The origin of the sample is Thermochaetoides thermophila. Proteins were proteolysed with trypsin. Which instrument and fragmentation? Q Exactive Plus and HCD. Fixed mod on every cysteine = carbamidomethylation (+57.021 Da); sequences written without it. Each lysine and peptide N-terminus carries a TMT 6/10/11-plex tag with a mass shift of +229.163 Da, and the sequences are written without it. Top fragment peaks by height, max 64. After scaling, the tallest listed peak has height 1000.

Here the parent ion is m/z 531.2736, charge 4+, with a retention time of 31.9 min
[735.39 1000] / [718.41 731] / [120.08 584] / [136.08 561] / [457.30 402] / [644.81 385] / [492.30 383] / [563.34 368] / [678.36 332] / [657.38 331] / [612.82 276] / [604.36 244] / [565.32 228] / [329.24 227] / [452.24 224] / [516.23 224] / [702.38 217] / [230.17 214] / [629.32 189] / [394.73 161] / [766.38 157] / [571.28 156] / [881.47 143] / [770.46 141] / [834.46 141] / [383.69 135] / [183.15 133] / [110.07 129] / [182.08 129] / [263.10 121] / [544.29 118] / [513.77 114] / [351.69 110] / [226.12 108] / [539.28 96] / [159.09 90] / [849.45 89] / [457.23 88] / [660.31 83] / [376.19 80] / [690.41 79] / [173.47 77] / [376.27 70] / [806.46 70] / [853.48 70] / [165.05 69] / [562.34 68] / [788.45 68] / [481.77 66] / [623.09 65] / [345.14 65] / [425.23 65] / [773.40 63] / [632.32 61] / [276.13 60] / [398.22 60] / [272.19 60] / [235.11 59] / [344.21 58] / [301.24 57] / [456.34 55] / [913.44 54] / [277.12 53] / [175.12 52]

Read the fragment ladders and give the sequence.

In neutral form, the 4+ precursor at m/z 531.2736 has a mass of 2121.065 Da.

The y-ion series, read from the C-terminus, with a start of 19.018 (water plus a proton):
y1 175.12: +156.10 = R
y? 516.23: +341.11 = a gap that this step does not resolve
y? 629.32: +113.09 = L/I
y? 766.38: +137.06 = H
y? 913.44: +147.06 = F
What is left from the last y ion to MH+: 1208.63 = a gap that this step does not resolve

b ions read from the N-terminal end; the starting point is a proton (1.007):
b1 329.24: +328.23 = V with the terminal +229.16
b2 492.30: +163.06 = Y
b3 563.34: +71.04 = A
b4 678.36: +115.02 = D
b5 735.39: +57.03 = G
b6 834.46: +99.07 = V

b 834.46 plus y 913.44 differs from the neutral mass plus two protons by 375.18 = a gap that this step does not resolve

Result: VYADGV(375.18 Da)FHL(341.11 Da)R, incomplete where a mass is shown. Each L may be isoleucine.

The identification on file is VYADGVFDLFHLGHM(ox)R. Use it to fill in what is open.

FDL weighs 375.179, for the gap of 375.18.
GHM(ox) weighs 341.116, for the gap of 341.11.
Its calculated mass is 2121.067 Da, and the precursor gives 2121.065.

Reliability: confident, 99%
Identified fragments: 735.39 b5; 120.08 imm. F; 136.08 imm. Y; 644.81 y10(2+); 492.30 b2; 563.34 b3; 678.36 b4; 612.82 y10-CH4SO(2+); 565.32 y5-CH4SO; 329.24 b1; 452.24 y4-CH4SO; 516.23 y4; 702.38 y6-CH4SO; 230.17 cleaved tag; 629.32 y5; 766.38 y6; 571.28 y9(2+); 834.46 b6; 383.69 y6(2+); 110.07 imm. H; 263.10 FD internal; 513.77 y8(2+); 351.69 y6-CH4SO(2+); 539.28 y9-CH4SO(2+); 849.45 y7-CH4SO; 457.23 y7(2+); 376.19 FDL internal; 806.46 a6; 481.77 y8-CH4SO(2+); 425.23 y7-CH4SO(2+); 398.22 LFH internal; 235.11 YA internal; 301.24 a1; 913.44 y7; 175.12 y1